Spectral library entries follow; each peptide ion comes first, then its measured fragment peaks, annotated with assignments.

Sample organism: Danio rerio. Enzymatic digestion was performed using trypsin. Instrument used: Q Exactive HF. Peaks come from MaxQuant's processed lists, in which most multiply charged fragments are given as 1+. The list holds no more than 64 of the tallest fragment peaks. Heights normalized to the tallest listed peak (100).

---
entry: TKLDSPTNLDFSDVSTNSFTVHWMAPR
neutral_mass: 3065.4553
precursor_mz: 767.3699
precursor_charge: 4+
Mz: [227.1034,227.1754,229.1193,235.1076,272.1724,340.1870,343.2063,439.2558,474.2525,541.2506,545.2910,628.3016,660.3297,684.3287,687.3901,723.8569,724.3484,750.3313,759.3647,762.3445,795.3926,797.3872,835.4351,857.4357,862.4667,869.4707,874.4119,878.4042,892.4588,896.4164,909.4307,914.4977,917.9323,977.4966,993.5002,995.4956,997.4988,1009.4900,1022.5119,1064.5532,1085.5526,1087.5265,1090.5890,1093.5511,1144.5706,1191.5851,1192.5812,1222.5912,1231.6024,1232.6207,1277.5973,1345.6501,1348.6669,1434.6682,1497.7018,1515.7332,1533.7208,1533.7365,1632.7961,1729.7966,1830.8330,1940.8771,1981.9254,2073.9558]
rel_int: [17,10,25,10,13,7,13,9,15,22,13,8,32,8,11,14,9,8,10,8,8,50,12,28,8,15,26,7,50,74,26,8,14,43,39,8,36,10,16,10,44,14,9,22,21,9,13,20,15,9,9,25,14,10,13,16,8,100,31,9,18,11,13,9]
assignment: [null,null,"y4-NH3^2","int(FS)","y2",null,"y3",null,"y4",null,"b5",null,"y5",null,null,"y12^2",null,null,null,null,null,"y6",null,"b8",null,null,"y15^2",null,null,null,"b17-H2O^2",null,"y16^2",null,null,null,"y8",null,null,null,"b10",null,null,null,"y9",null,null,null,"y10","b11",null,"y11",null,"b13",null,"b14-H2O","y13","b14","y14","y15-H2O",null,null,"y17",null]
P(correct): 99%

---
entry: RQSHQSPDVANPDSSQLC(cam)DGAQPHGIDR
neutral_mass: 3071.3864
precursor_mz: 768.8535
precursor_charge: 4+
Mz: [216.0981,235.1083,249.1608,277.1553,293.0919,299.1714,300.1200,376.2236,393.1767,439.1935,457.2034,460.2573,497.2366,504.2611,509.2556,528.2766,637.3157,694.3635,717.3973,724.3508,725.3453,759.3795,759.8903,818.4405,820.8725,822.4208,868.3920,883.3455,936.4294,950.4799,996.3836,997.3857,1008.5024,1022.5171,1035.5018,1065.5055,1106.5360,1126.4811,1136.5552,1145.4618,1160.4539,1203.5627,1220.5836,1222.5781,1225.5341,1226.5186,1237.5999,1244.5457,1259.5204,1327.6956,1338.6151,1345.7118,1353.6952,1371.6989,1388.7181,1389.7203,1488.7802,1501.6945,1519.7214,1536.7341,1755.7806,1834.8003,1852.8263,1966.8715]
rel_int: [7,5,7,18,6,7,4,4,6,4,4,10,4,7,10,9,14,30,15,24,6,10,7,24,4,4,4,5,41,15,4,9,4,32,21,9,28,4,4,5,23,6,54,4,15,5,12,8,10,7,8,32,4,34,29,100,13,6,6,35,4,6,55,5]
assignment: ["int(QS)",null,null,null,null,null,"int(SPD)",null,null,null,null,"y4","int(PDVAN)",null,"b4",null,"b5","y6",null,"b6",null,null,null,null,"y15^2","y7",null,null,"b8","y9",null,null,null,null,"b9","y10","b10",null,null,null,null,"b11-NH3","b11",null,"y11",null,null,null,null,null,"y12",null,null,null,null,null,null,"b14-H2O",null,null,"y16","y17-H2O","y17","y18"]
P(correct): 99%

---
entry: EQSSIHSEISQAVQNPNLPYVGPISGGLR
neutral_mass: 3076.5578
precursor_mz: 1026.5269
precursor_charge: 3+
Mz: [212.1039,216.0993,226.0833,233.1284,243.1094,261.1241,325.1885,399.1983,402.2456,439.2304,489.2776,512.2817,550.2662,611.3552,614.8599,682.3184,699.4138,710.4189,756.4387,769.3443,811.3853,855.5065,880.3769,898.3949,953.4366,973.4753,981.9758,982.4860,993.4641,1011.4705,1018.5567,1020.8031,1021.1595,1066.5063,1080.4972,1115.6240,1181.5529,1208.5461,1210.5803,1226.5721,1228.7092,1229.6952,1267.5925,1279.5841,1297.6062,1342.7661,1344.5947,1345.6178,1378.6614,1396.6639,1439.8026,1441.7922,1443.6724,1524.7260,1542.7585,1553.8292,1554.8195,1621.7277,1622.7539,1638.7725,1655.8120,1681.8918,1692.8317,2051.0090]
rel_int: [9,2,2,2,3,3,5,2,2,2,3,3,1,1,1,2,4,1,24,1,1,8,2,2,2,1,1,5,4,5,5,2,2,2,2,100,4,2,4,5,5,3,1,6,13,2,7,3,1,14,31,5,11,4,13,1,3,2,1,9,4,3,2,17]
assignment: ["int(NP)","int(QS)",null,"int(PY-CO)","int(QN)","int(PY)","int(PNL)",null,"y4","int(VQNP)","y5",null,null,null,"y12^2","b6","y7",null,"y8","b7","b15-NH3^2","y9","b8-H2O","b8",null,"b18-NH3^2","b18^2",null,"b9-H2O","b9","y10",null,null,null,"b10-H2O","y11","b22-NH3^2","b11-H2O",null,"b11","y12",null,null,"b12-H2O","b12","y13",null,null,"b13-H2O","b13","y14",null,null,"b14",null,"y15",null,"b15-NH3",null,"b15",null,"y16",null,null]
P(correct): 99%